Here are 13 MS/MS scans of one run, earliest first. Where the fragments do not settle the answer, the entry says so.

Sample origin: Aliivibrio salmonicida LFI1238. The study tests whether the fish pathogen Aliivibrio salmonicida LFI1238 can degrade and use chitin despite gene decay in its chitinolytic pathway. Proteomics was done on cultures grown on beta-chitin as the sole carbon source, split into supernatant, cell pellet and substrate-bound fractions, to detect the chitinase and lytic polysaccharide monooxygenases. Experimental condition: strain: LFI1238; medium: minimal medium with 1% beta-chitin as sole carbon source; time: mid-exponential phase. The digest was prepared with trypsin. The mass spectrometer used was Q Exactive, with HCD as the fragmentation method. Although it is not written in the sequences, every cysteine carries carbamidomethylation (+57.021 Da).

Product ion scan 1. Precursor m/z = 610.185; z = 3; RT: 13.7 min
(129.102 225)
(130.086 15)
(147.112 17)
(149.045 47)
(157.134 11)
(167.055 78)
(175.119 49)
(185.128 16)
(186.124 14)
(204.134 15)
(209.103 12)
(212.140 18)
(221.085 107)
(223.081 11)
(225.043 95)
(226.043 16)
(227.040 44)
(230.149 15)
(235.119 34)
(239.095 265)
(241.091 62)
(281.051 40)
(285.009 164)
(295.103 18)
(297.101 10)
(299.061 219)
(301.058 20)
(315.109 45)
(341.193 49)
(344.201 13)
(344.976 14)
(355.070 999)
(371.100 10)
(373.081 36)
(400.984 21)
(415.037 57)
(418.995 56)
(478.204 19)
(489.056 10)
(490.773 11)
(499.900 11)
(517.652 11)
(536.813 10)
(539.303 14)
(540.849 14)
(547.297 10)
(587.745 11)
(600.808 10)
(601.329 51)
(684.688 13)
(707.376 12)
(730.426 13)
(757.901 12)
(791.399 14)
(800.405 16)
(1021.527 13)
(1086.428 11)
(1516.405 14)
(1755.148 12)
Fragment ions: none made
Likeliest peptide: unassigned

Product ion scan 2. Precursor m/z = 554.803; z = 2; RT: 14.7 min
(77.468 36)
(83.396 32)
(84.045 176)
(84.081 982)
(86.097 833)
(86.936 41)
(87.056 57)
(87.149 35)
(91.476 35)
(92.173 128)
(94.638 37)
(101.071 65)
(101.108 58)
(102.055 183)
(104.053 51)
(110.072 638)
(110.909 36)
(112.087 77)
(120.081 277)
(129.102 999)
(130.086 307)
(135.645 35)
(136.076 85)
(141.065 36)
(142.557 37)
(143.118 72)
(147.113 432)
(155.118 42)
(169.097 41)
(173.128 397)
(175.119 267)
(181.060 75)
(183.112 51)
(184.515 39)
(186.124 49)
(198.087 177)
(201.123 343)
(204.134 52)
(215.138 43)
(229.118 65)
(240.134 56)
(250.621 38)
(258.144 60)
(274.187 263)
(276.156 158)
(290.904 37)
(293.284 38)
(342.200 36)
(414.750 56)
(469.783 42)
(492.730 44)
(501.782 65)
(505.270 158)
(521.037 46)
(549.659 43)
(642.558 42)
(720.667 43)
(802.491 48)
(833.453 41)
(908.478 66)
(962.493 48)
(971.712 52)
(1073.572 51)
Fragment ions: none made
Likeliest peptide: no reliable match

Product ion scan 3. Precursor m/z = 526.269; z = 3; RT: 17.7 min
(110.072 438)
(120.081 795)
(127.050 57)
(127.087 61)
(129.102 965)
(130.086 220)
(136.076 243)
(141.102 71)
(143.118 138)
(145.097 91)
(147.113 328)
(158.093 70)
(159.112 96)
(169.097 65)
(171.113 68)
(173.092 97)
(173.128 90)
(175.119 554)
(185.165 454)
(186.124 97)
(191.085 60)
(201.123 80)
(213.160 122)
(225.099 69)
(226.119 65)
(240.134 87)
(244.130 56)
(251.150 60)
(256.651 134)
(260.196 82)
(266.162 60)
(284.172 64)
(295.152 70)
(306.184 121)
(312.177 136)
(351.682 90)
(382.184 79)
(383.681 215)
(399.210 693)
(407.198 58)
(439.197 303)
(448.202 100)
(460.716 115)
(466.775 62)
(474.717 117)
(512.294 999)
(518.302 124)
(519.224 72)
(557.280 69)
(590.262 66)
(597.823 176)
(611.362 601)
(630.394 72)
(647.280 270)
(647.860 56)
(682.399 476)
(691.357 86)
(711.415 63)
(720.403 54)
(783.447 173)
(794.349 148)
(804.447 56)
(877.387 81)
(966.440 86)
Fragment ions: none made
Likeliest peptide: none found

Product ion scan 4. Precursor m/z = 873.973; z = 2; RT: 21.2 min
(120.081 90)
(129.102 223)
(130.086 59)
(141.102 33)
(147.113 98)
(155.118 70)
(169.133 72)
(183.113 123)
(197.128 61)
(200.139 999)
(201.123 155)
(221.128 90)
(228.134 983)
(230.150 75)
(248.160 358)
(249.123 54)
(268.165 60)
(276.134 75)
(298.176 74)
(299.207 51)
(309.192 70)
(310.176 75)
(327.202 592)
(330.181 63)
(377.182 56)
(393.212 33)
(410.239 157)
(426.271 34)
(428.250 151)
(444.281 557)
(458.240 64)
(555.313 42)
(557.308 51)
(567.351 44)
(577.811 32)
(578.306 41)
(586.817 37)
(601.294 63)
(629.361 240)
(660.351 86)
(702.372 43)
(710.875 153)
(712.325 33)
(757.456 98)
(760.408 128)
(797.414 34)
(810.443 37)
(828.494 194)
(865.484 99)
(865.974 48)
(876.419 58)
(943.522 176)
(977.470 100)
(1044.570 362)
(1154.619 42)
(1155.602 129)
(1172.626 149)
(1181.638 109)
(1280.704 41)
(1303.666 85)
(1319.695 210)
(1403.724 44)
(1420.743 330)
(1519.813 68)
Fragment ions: y1 +K 147.113; y2 +T 248.160; y4 +PV 444.281; y6 +GQ 629.361; y7 +K 757.456; y8 +A 828.494; y9 +D 943.522; y10 +T 1044.570; y11 +Q 1172.626; y11^2 586.817; y12 +F 1319.695; y12^2 660.351; y13 +T 1420.743; y13^2 710.875; y14 +V 1519.813; y14^2 760.408; b2 +NL 228.134; b3 +V 327.202; b4 +T 428.250; b12 1303.666; y1-H2O 129.102; y1-NH3 130.086; y2-H2O 230.150; y4-H2O 426.271; y5-NH3 555.313; y11-H2O 1154.619; y11-NH3 1155.602; y11-H2O^2 577.811; y11-NH3^2 578.306; y13-NH3 1403.724; b3-H2O 309.192; b3-NH3 310.176; b4-H2O 410.239; b5-H2O 557.308; a2 200.139; a3 299.207; internal PV-CO 169.133; internal VT-H2O 183.113; internal PV 197.128; internal VT 201.123; internal TF-CO 221.128; internal TF 249.123; internal FQ 276.134; internal PVT 298.176; internal TFQ 377.182; imm(F) 120.081
Likeliest peptide: NLVTFQTDAKGQPVTK (prob. 0.99)
Chemical formula: C77H127N21O25 | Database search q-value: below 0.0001 | Residues the ladder does not order: N1-L2, G11-Q12, P13-V14

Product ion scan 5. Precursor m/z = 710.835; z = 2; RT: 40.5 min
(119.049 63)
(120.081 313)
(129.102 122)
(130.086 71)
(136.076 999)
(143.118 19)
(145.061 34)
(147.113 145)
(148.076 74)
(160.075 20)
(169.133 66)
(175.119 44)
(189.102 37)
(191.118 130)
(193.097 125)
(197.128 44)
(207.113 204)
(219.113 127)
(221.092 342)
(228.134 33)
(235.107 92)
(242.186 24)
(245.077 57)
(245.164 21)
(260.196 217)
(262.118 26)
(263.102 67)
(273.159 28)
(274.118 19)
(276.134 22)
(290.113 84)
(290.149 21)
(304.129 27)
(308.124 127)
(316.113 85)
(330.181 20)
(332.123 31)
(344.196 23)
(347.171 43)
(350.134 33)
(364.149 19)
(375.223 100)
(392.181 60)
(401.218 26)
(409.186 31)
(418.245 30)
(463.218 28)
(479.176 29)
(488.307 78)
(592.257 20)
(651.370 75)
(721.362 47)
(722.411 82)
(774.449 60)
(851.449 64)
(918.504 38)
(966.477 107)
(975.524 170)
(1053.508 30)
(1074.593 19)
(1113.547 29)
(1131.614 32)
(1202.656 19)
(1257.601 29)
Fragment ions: y1 +K 147.113; y2 +L 260.196; y3 +D 375.223; y4 +L 488.307; y5 +Y 651.370; y6 +A 722.411; y7 +E 851.449; y8 +D 966.477; y9 +F 1113.547; y11 +GS 1257.601; b2 +YG 221.092; b3 +S 308.124; y1-H2O 129.102; y1-NH3 130.086; y2-H2O 242.186; b3-H2O 290.113; a2 193.097; internal GS 145.061; internal SF-CO 207.113; internal SF 235.107; internal DE 245.077; internal FD 263.102; internal DEA 316.113; internal SFD-H2O 332.123; internal SFD 350.134; internal EAY 364.149; internal YLD 392.181; internal AYLD 463.218; internal SFDE 479.176; imm(F) 120.081; imm(Y) 136.076
Likeliest peptide: YGSFDEAYLDLK (prob. 0.99)
Chemical formula: C66H93N13O22 | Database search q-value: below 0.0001 | Residues the ladder does not order: none

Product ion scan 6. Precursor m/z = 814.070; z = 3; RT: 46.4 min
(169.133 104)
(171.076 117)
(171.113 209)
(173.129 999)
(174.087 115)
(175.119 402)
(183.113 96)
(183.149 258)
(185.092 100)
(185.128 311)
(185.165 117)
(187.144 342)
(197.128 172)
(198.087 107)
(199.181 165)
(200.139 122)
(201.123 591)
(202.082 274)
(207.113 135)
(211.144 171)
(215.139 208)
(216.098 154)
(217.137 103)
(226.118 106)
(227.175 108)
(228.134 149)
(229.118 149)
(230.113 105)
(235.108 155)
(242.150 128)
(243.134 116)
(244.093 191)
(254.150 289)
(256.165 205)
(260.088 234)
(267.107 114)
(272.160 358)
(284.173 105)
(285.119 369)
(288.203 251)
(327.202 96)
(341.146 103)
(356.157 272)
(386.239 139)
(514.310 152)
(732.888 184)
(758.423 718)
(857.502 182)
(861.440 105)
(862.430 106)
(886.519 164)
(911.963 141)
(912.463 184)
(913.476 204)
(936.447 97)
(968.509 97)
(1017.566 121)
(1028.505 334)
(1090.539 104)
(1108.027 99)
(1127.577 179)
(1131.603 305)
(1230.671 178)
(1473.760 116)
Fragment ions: y1 +R 175.119; y2 +L 288.203; y6 758.423; y7 +K 886.519; y8 +M 1017.566; y9 +N 1131.603; y10 +V 1230.671; y12 +NE 1473.760; y14^2 +TF 861.440; y15^2 +T 911.963; y16^2 +L 968.509; b2 +NS 202.082; b3-H2O 285.119; b4-H2O 356.157; a2 174.087; y15^2+i 912.463
Likeliest peptide: NSTAMLTTFNEVNMKPIMELR (prob. 0.99)
Chemical formula: C104H174N28O33S3 | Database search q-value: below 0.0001 | Residues the ladder does not order: N1-S2, T3-M5, T8-F9, N10-E11, P16-E19

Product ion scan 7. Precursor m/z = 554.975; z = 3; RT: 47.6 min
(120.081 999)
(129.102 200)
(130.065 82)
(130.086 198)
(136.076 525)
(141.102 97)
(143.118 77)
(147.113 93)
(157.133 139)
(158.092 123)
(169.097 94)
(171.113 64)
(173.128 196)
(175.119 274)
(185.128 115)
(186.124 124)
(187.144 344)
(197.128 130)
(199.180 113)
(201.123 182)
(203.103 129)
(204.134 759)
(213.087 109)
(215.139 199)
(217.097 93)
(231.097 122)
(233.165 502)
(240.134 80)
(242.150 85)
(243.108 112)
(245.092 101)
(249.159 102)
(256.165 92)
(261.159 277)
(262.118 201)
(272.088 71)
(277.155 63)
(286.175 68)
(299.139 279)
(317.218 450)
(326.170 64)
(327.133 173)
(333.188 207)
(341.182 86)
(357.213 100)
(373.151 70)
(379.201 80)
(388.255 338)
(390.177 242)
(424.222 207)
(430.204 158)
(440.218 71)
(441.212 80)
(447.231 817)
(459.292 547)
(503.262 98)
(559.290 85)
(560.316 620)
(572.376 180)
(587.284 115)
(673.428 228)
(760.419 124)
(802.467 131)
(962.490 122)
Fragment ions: none made
Likeliest peptide: none found

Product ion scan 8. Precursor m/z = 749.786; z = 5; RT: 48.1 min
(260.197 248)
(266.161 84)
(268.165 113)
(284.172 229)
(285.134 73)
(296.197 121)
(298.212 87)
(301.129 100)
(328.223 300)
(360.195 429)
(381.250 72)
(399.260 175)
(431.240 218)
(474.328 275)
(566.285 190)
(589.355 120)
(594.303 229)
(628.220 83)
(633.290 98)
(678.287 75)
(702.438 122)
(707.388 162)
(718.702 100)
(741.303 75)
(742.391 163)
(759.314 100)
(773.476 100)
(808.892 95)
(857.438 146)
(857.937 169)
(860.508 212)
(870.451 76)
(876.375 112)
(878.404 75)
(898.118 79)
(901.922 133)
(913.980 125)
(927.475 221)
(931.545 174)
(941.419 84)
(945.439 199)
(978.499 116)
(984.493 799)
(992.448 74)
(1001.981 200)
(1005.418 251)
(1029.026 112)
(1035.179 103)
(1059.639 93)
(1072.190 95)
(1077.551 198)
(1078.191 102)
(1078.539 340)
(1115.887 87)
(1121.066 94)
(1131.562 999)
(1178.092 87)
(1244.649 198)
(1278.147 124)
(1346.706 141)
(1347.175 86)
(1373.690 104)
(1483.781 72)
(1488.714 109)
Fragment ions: none made
Likeliest peptide: unassigned
Part of the spectrum fits: M[Oxidation]VLSGEGADEIFGGYLYFHK, 3+, precursor 750.36. Ions: y2 284.172; b3 360.195; y3 431.240; y4 594.303; b6 633.290; y5 707.388; y6 870.451; b9 876.375; y7 927.475; y8 984.493; b10 1005.418; y9 1131.562; y10 1244.649; y11 1373.690; y12 1488.714

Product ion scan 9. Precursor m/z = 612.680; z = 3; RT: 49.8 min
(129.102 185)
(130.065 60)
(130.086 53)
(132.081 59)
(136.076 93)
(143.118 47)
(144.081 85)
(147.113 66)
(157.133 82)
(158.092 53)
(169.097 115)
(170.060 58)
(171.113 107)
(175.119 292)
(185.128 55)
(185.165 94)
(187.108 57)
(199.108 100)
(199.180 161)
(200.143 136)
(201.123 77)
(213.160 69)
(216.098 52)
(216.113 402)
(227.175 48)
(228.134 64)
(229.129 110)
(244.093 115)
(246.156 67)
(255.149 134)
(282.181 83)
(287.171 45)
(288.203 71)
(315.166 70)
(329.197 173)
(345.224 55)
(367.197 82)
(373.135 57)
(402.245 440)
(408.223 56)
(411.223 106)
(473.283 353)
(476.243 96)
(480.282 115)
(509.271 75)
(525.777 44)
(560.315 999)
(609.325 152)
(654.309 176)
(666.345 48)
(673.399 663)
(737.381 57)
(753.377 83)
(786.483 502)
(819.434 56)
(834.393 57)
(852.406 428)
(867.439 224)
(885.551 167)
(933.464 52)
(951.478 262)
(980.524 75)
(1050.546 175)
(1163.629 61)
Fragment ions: none made
Likeliest peptide: no reliable match

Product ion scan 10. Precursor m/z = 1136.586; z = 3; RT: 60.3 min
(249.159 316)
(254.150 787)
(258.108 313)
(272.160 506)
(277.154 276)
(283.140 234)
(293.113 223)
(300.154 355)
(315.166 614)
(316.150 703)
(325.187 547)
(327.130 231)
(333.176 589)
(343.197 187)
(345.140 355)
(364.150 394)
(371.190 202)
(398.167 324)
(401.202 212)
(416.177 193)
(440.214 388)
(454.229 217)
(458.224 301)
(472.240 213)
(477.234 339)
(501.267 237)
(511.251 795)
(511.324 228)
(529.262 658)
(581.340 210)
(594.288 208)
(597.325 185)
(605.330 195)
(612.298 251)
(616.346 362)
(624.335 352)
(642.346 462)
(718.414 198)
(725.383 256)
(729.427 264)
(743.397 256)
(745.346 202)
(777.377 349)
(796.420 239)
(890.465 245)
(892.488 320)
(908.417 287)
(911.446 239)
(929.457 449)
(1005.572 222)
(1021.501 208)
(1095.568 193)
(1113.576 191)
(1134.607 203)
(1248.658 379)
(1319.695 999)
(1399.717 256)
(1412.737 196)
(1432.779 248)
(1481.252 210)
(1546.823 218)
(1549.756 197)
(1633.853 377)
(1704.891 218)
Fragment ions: none made
Likeliest peptide: unidentified

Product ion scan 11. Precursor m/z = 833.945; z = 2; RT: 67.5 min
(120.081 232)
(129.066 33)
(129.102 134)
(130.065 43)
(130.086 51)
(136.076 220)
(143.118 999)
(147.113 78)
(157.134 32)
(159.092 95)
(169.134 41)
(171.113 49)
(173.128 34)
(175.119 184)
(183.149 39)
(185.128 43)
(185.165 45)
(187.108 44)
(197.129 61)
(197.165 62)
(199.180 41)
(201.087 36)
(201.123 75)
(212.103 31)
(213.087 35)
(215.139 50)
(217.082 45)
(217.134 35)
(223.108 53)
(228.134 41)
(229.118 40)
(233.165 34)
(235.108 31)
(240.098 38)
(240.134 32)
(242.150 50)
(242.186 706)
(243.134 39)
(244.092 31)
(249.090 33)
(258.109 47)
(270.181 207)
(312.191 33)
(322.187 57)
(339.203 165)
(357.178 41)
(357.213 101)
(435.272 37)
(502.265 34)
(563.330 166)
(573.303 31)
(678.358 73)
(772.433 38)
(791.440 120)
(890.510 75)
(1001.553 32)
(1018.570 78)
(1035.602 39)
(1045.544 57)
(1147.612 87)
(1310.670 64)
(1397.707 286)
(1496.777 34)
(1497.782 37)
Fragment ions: none made
Likeliest peptide: not identified

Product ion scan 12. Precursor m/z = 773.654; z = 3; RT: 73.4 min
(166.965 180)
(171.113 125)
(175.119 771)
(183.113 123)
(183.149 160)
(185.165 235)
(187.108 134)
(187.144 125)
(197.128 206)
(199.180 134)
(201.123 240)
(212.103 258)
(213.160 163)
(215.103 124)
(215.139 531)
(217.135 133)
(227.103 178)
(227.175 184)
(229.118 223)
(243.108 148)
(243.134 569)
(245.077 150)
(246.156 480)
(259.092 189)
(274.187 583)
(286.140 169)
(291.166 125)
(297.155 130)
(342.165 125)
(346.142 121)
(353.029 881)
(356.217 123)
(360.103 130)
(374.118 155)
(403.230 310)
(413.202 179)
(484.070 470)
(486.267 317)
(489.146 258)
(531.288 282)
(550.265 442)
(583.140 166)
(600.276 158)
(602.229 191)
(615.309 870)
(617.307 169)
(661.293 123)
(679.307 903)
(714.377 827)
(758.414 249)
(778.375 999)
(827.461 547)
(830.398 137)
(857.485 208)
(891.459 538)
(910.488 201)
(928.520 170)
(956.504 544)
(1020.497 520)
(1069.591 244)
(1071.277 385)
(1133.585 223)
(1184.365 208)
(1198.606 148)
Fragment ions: none made
Likeliest peptide: unknown

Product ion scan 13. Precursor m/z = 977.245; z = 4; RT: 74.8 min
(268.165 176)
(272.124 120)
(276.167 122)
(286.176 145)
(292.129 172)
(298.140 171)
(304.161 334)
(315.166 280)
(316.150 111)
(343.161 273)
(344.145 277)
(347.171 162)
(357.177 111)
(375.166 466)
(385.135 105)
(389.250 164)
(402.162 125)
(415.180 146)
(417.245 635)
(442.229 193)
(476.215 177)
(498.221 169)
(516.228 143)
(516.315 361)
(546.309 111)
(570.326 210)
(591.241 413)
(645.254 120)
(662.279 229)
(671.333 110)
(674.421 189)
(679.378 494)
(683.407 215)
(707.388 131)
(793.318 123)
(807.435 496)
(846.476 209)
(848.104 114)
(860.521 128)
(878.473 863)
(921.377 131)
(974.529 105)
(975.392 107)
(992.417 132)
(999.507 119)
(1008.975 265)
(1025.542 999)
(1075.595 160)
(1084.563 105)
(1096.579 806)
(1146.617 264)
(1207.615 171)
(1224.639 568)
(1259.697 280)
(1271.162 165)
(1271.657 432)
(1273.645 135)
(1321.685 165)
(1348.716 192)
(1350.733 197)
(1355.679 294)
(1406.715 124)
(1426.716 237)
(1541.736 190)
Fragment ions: none made
Likeliest peptide: no peptide assigned